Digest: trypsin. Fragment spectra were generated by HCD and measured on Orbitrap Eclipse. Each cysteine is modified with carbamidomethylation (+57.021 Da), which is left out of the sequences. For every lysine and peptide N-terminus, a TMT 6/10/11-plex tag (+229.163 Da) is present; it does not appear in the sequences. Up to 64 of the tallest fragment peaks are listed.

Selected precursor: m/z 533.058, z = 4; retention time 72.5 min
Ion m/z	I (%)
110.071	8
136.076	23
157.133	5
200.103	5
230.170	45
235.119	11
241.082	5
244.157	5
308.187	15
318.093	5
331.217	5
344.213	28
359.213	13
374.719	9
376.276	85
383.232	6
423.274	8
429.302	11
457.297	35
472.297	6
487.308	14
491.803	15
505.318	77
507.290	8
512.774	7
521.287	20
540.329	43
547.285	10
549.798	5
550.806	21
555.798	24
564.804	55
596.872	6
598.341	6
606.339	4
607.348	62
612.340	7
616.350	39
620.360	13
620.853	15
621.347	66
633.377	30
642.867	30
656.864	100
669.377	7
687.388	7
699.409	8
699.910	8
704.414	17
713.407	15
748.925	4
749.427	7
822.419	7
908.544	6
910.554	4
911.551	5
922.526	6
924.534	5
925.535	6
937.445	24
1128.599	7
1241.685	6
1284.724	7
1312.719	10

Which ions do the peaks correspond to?
110.071: H immonium | 200.103: internal AQ | 230.170: cleaved tag | 244.157: y2-18^2 | 308.187: y3-18^2 | 331.217: a1 | 359.213: b1 | 374.719: b4-17^2 | 376.276: y1 | 383.232: b4^2 | 472.297: b2 | 487.308: y2-18 | 505.318: y2 | 512.774: b6-17^2 | 521.287: b6^2 | 555.798: b7-18^2 | 564.804: b7^2 | 612.340: b8-18^2 | 616.350: y3-17 | 621.347: b8^2 | 633.377: y3 | 656.864: b9^2 | 687.388: y4-17 | 704.414: y4 | 713.407: b10^2 | 748.925: b11^2 | 749.427: b11^2 isotope | 1128.599: b7 | 1241.685: b8 | 1284.724: a9 | 1312.719: b9

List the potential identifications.
1. ELHRFESIAIAQEK 0.99

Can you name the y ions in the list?
y1, y2, y3 and y4.

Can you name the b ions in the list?
b1, b2, b4, b6, b7, b8, b9, b10 and b11.

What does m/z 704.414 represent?
m/z 704.414 is identified as y4, representing the last 4 residues (AQEK), charge 1+.

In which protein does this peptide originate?
Transmembrane protein 65 (Tmem65, Q4VAE3), residues 84 to 97.